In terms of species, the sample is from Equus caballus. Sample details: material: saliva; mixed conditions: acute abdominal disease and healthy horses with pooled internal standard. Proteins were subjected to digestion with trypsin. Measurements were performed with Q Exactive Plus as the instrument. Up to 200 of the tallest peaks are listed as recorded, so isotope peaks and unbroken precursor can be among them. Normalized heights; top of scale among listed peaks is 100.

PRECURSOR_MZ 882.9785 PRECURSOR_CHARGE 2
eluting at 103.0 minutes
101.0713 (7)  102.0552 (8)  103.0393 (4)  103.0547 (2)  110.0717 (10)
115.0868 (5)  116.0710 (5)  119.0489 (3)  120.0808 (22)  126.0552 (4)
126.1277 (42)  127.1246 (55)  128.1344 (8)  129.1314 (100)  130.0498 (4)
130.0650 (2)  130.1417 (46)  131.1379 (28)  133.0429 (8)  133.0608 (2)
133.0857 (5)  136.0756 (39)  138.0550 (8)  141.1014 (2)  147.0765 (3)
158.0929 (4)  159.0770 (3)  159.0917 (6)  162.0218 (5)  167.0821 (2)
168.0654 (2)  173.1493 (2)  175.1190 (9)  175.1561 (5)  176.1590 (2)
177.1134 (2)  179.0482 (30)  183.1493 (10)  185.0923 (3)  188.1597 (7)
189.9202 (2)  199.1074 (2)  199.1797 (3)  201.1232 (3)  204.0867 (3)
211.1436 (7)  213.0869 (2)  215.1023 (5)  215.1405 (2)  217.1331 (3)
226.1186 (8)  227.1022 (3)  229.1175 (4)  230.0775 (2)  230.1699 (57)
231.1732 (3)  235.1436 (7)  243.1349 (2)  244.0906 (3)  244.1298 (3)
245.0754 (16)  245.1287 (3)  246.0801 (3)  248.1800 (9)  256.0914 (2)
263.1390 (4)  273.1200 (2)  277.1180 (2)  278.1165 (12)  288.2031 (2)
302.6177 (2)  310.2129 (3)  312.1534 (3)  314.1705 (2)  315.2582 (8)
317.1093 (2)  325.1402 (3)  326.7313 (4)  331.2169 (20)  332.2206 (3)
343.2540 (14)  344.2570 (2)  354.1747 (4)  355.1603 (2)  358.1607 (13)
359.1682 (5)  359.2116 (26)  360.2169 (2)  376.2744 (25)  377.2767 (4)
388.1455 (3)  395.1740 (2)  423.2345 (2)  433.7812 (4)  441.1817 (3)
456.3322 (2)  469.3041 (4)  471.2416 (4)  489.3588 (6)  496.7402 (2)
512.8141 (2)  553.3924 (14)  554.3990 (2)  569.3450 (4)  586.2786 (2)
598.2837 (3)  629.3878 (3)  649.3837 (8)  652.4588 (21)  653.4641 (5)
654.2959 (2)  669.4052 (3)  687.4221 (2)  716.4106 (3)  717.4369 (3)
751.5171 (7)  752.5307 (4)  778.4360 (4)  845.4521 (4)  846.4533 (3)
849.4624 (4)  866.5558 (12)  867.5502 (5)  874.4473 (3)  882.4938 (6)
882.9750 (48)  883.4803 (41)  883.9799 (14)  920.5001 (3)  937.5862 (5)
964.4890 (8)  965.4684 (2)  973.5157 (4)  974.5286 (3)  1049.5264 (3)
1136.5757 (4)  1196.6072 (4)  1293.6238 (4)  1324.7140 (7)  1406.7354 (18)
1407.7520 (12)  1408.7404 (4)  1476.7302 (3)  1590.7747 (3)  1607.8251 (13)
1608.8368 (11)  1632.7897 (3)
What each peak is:
immonium Q 101.0713
immonium E 102.0552
immonium F 120.0808
tag reporter 126.1277
tag reporter 127.1246
tag reporter 128.1344
tag reporter 129.1314
tag reporter 130.1417
tag reporter 131.1379
immonium Y 136.0756
y1-NH3 158.0929
y1 175.1190
cleaved tag 230.1699
cleaved tag+i 231.1732
y2 288.2031
a1 331.2169
a1+i 332.2206
b1 359.2116
b1+i 360.2169
b3 569.3450
b4 716.4106
b5 845.4521
b5+i 846.4533
precursor-NH3^2 874.4473
precursor^2 882.9750
precursor^2+i 883.4803
precursor^2+2i 883.9799
y7 920.5001
b6 973.5157
y8 1049.5264
b7 1136.5757
y9 1196.6072
y11 1406.7354
Putative peptide: (tmt)-EPLFEQYINNLR
Estimated probability: 80%
Neutral mass: 1763.942 Da